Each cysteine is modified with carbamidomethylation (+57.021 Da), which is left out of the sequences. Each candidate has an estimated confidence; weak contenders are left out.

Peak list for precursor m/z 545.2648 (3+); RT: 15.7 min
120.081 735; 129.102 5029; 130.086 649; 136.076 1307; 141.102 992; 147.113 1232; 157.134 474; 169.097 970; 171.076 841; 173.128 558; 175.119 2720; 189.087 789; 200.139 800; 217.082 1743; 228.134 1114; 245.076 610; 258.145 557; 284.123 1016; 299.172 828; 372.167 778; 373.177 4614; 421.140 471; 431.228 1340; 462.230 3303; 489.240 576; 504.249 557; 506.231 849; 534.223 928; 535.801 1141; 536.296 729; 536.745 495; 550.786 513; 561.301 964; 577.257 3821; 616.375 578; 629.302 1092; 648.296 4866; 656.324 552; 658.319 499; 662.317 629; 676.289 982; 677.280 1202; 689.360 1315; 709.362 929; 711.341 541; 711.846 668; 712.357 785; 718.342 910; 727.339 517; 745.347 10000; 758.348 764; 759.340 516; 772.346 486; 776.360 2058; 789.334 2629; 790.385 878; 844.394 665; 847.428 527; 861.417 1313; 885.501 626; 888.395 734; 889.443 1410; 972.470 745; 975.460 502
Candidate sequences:
1. TDM[+15.9949]GIKNLPADSAER | very strong, 99%
Modifications: oxidation on M3 | Chemical formula: C66H112N20O26S | Theoretical neutral mass: 1632.7777 Da | Mass error: -3.2 ppm | Bonds covered: 10 of 14 | Order not fixed by the main ion series: T1-D2, M3-G4, S12-E14
Assignments: 175.12 is y1; 462.23 is y4; 577.26 is y5; 648.30 is y6; 745.35 is y7; 373.18 is y7^2; 972.47 is y9; 550.79 is y10^2; 709.36 is y13^2; 217.08 is b2; 421.14 is b4; 534.22 is b5; 662.32 is b6; 776.36 is b7; 889.44 is b8; 727.34 is y7-H2O; 712.36 is b7-CH4SO; 758.35 is b7-H2O; 759.34 is b7-NH3; 189.09 is a2; 506.23 is a5; 141.10 is internal PA-CO; 169.10 is internal PA; 200.14 is internal NL-CO; 228.13 is internal NL; 284.12 is internal PAD

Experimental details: Protein digestion was performed with trypsin. Fragmentation method: HCD.